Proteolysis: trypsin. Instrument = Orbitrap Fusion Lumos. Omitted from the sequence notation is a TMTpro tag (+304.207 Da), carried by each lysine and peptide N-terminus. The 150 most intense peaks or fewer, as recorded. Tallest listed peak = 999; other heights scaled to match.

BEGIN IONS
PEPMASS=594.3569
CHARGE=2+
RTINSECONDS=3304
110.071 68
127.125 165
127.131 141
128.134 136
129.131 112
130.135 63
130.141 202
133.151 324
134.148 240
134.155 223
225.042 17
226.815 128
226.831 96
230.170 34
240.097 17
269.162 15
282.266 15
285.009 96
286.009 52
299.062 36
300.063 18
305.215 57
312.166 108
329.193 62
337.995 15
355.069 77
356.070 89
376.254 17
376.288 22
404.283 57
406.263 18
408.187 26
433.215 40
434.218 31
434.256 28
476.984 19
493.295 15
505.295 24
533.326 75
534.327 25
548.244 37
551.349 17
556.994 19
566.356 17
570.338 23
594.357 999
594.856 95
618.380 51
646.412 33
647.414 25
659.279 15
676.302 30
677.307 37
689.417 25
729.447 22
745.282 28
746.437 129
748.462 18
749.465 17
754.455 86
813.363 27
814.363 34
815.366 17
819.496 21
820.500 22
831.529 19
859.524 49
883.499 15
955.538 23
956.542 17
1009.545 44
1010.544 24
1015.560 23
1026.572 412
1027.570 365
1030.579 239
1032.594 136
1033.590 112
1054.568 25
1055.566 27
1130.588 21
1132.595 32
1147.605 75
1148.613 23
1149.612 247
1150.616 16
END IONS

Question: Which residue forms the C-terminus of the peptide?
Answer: That is arginine (R).

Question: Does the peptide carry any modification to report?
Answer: Negative.

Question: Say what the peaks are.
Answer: precursor++ 594.357, reporter ion 133.151, reporter ion 134.148, reporter ion 134.155, reporter ion 130.141, reporter ion 127.125, reporter ion 127.131, reporter ion 128.134, b5 746.437, reporter ion 129.131, y3-NH3 312.166, precursor++ isotope 594.856, y8 754.455, reporter ion 130.135, y3 329.193, whole tag 305.215, b3 618.380, b6 859.524, b1 434.256, b4 689.417, b2 505.295, y6 570.338, a6 831.529, a1 406.263

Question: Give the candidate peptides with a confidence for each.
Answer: EALAGLPGR (prob. 0.99)
Another precursor seems to contribute: VELTAFHQDGSNR [z=3] - y4 433.215, b2 533.326, y5 548.244, b3 646.412, y6 676.302, y7 813.363